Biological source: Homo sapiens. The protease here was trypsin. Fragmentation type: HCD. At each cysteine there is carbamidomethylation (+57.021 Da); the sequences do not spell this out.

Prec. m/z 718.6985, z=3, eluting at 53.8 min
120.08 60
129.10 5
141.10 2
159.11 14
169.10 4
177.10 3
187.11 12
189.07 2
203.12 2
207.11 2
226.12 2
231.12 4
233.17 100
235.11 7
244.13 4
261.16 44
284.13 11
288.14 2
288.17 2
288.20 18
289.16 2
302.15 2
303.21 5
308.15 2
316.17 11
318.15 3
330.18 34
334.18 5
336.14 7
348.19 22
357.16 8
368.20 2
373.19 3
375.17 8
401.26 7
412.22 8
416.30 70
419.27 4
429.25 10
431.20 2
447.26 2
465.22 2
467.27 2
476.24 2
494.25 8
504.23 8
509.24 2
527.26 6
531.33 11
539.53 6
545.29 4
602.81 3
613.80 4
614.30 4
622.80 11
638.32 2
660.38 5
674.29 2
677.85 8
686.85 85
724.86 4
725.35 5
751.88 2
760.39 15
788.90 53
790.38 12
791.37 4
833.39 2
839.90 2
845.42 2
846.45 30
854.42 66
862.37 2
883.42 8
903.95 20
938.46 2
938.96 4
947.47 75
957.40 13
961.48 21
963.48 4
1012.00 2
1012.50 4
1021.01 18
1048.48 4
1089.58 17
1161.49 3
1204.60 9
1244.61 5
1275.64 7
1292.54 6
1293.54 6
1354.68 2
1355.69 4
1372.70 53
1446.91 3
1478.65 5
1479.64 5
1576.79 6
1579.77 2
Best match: IFSVMGFPADKDWEDIRK [0.99]
Modifications: none; Calculated monoisotopic mass: 2153.0616 Da; Precursor mass error: +5.6 ppm; Share of listed intensity explained: 83%; Protein match: Cyclin-dependent kinase 19 (CDK19, Q9BWU1); Position in protein: 255-272; Organism: Homo sapiens; Measured neutral mass: 2153.074 Da; Order not fixed by the main ion series: R17-K18
Annotation: imm(F) 120.08, y1-H2O 129.10, int PA-CO 141.10, int SV-CO 159.11, int PA 169.10, int SV 187.11, int MG 189.07, int VM-CO 203.12, int FS-CO 207.11, int VM 231.12, a2 233.17, int FS 235.11, int DK 244.13, b2 261.16, int PAD 284.13, int VMG 288.14, int GFP 302.15, y2 303.21, int FPA 316.17, int SVM 318.15, b3-H2O 330.18, int FSV 334.18, int MGF 336.14, b3 348.19, int GFPA 373.19, int SVMG 375.17, int PADK 412.22, y3 416.30, a4 419.27, b4-H2O 429.25, int FPAD 431.20, b4 447.26, int FSVM 465.22, y4 531.33, y8++ 545.29, y9++ 602.81, y10++ 638.32, y5 660.38, y11-H2O++ 677.85, y11++ 686.85, y12++ 760.39, y13++ 788.90, y14-H2O++ 845.42, y6 846.45, y14++ 854.42, y15++ 903.95, y16-H2O++ 938.46, y16-NH3++ 938.96, y16++ 947.47, y7 961.48, y17-H2O++ 1012.00, y17-H2O++ isotope 1012.50, y17++ 1021.01, y8 1089.58, y9 1204.60, y10 1275.64, y11-H2O 1354.68, y11 1372.70, y13 1576.79